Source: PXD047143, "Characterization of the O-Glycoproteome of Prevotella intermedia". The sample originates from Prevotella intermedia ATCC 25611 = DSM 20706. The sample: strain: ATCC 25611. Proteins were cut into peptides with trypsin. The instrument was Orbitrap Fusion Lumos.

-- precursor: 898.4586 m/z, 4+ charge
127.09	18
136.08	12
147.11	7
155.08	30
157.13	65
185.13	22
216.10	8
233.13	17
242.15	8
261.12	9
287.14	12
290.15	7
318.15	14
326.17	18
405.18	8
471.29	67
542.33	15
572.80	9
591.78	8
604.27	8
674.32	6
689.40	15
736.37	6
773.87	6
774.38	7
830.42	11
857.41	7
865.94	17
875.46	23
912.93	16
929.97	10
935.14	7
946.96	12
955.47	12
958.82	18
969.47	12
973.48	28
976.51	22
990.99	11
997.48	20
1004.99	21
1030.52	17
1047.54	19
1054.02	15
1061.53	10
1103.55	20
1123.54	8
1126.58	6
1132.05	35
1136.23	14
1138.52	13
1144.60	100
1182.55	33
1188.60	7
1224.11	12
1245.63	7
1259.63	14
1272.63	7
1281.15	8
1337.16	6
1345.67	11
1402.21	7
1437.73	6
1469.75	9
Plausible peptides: unidentified
Precursor neutral mass: 3589.805 Da